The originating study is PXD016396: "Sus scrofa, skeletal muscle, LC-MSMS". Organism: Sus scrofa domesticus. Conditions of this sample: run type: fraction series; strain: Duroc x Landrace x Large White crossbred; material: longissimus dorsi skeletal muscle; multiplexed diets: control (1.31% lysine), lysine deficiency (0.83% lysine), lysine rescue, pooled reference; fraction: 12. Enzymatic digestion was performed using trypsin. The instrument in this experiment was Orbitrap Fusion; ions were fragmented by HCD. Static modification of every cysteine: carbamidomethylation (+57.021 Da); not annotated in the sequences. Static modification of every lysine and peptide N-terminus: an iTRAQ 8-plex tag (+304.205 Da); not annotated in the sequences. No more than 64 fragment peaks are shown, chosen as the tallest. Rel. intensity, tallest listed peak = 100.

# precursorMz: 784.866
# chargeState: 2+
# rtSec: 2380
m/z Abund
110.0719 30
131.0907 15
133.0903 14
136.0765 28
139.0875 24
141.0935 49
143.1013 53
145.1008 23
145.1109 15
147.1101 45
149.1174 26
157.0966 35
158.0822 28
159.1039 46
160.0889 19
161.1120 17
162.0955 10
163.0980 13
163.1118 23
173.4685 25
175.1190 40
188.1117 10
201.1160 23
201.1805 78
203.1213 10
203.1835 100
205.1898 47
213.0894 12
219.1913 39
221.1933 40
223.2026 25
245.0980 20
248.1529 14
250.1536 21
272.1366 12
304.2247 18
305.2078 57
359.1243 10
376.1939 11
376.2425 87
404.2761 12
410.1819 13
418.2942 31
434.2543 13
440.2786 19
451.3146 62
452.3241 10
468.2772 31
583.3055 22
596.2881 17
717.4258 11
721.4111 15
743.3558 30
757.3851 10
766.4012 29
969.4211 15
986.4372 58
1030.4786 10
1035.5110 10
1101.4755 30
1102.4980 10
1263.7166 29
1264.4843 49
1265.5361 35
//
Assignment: YDNEFGYSNR
Est. probability: 99%
Matched intensity: 18%
Cleavages seen: 7 of 9
Precursor neutral mass: 1567.717 Da
Termini: one end was not made by the enzyme
Order not shown by the fragments: N3-E4, S8-N9
Peak labels:
mz,ion
136.0765,Y immonium
175.1190,y1+
272.1366,y2-NH3+
376.1939,y3+
440.2786,a1+
468.2772,b1+
583.3055,b2+
596.2881,y5+
743.3558,y6+
969.4211,y8-NH3+
986.4372,y8+
1030.4786,b6+
1101.4755,y9+